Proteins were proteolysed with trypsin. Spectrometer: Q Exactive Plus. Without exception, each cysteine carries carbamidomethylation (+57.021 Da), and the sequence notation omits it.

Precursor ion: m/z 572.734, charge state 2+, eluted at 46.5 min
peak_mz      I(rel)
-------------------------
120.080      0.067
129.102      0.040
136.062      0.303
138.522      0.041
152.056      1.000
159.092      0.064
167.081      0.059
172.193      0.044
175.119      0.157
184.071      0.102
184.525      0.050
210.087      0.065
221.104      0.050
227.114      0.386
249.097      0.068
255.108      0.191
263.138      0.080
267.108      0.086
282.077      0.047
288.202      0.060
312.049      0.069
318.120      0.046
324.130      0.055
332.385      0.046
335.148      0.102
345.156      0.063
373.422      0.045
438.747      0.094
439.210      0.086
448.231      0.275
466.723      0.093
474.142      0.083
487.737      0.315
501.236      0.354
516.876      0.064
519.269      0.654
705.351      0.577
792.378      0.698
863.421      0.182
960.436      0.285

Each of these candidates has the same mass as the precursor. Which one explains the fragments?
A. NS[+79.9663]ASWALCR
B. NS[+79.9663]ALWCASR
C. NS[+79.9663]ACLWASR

The answer is A. Compare the matched b and y ions: 7 for A, 3 for B and 4 for C.

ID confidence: 99%
Identified fragments: 159.092: Imm-W; 175.119: y1; 184.071: b2-H3PO4; 255.108: b3-H3PO4; 318.120: y2-NH3; 335.148: y2; 345.156: internal ASW; 448.231: y3; 466.723: y8-H3PO4++; 519.269: y4; 705.351: y5; 792.378: y6; 863.421: y7